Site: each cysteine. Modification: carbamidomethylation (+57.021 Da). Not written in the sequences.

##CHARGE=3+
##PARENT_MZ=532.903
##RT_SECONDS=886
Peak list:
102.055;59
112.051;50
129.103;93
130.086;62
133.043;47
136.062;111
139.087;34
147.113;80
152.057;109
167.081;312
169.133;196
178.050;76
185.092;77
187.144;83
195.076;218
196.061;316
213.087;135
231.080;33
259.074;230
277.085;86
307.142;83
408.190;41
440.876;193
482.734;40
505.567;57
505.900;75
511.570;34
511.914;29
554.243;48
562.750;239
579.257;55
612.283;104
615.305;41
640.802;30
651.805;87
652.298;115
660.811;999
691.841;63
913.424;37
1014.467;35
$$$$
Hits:
  EM[+15.9949]PVCRQTGNTCK 99%
Species: Homo sapiens
Measured neutral mass: 1595.687 Da
Ion assignments: 102.055 = a1 | 129.103 = y1-H2O | 130.086 = y1-NH3 | 133.043 = immonium C(cam) | 147.113 = y1 | 213.087 = b2-CH4SO | 259.074 = b2-H2O | 277.085 = b2 | 307.142 = y2 | 408.190 = y3 | 440.876 = y11+++ | 482.734 = y8++ | 511.570 = parent-CH4SO+++ | 562.750 = y9++ | 579.257 = y5 | 612.283 = y10++ | 651.805 = y11-H2O++ | 652.298 = y11-NH3++ | 660.811 = y11++

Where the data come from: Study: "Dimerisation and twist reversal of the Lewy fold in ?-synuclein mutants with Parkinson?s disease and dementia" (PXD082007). The specimen is from Homo sapiens. The sample: material: brain; extract: sarkosyl-insoluble fraction; method: label-free LC-MS/MS, Q Exactive Plus. Enzymatic digestion was performed using trypsin. MS2 fragmentation method: HCD.